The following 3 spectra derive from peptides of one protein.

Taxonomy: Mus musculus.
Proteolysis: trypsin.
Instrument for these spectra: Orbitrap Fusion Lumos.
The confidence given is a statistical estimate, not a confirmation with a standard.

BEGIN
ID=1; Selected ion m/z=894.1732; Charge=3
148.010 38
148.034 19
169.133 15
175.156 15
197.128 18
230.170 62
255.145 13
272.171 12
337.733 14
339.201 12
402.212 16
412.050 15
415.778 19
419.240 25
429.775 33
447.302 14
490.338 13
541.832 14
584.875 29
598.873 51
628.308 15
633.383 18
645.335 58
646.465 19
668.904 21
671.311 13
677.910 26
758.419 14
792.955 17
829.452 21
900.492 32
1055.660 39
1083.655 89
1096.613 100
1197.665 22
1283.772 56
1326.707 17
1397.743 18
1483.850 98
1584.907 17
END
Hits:
#1 [+229.1629]-SK[+229.1629]PSPQLSAETPVAALPEFPR | 0.99
Annotated peaks:
169.13	internal-PV-CO
197.13	internal-PV
230.17	tag ion
255.15	y2-NH3
272.17	y2
337.73	b2^2+
339.20	internal-PQL
402.21	y3-NH3
419.24	y3
429.78	b4^2+
598.87	b7^2+
628.31	y5-NH3
633.38	b8-H2O^2+
645.34	y5
646.47	a2
668.90	b9-H2O^2+
677.91	b9^2+
758.42	y6
792.96	b11^2+
829.45	y7
900.49	y8
1055.66	a6
1083.66	b6
1096.61	y10
1197.67	y11
1283.77	b8
1326.71	y12
1397.74	y13
1483.85	b10
1584.91	b11

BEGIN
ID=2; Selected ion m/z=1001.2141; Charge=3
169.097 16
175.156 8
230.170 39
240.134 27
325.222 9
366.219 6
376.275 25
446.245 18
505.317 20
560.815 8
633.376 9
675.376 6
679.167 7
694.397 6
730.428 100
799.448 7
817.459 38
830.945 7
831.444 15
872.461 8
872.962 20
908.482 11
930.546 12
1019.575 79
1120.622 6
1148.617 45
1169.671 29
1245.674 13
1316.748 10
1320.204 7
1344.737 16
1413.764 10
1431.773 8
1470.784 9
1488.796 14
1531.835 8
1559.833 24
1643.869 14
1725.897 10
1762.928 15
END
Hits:
#1 [+229.1629]-TDK[+229.1629]TDEPVSGATTAPAALSPQEK[+229.1629] | 0.99
Annotated peaks:
169.10	internal-AP
230.17	tag ion
240.13	internal-APA
376.28	y1
446.25	b2
505.32	y2
633.38	y3
730.43	y4
799.45	y5-H2O
817.46	y5
830.95	b12^2+
872.46	b13-H2O^2+
930.55	y6
1019.58	b5
1120.62	a6
1148.62	b6
1169.67	y9
1245.67	b7
1316.75	a8
1344.74	b8
1413.76	b9-H2O
1431.77	b9
1470.78	b10-H2O
1488.80	b10
1531.84	a11
1559.83	b11

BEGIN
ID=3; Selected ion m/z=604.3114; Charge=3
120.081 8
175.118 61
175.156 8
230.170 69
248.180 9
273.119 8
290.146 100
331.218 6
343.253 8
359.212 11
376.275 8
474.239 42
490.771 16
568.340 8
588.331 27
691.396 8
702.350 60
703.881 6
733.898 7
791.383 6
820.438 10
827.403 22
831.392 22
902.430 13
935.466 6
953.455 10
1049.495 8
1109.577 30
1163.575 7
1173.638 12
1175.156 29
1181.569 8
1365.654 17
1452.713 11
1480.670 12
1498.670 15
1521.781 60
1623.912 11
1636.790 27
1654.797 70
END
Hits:
#1 [+229.1629]-EDLDEAFK[+229.1629]DDR | 0.99
Annotated peaks:
120.08	imm(F)
175.12	y1
230.17	tag ion
273.12	y2-NH3
290.15	y2
331.22	a1
359.21	b1
474.24	b2
490.77	y6^2+
691.40	internal-AFK[+229.1629]D
702.35	b4
703.88	b8^2+
831.39	b5
902.43	b6
1049.50	b7
1109.58	y7
1452.71	y10
1521.78	b9

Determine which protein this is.
Tensin-1 (Tns1, E9Q0S6).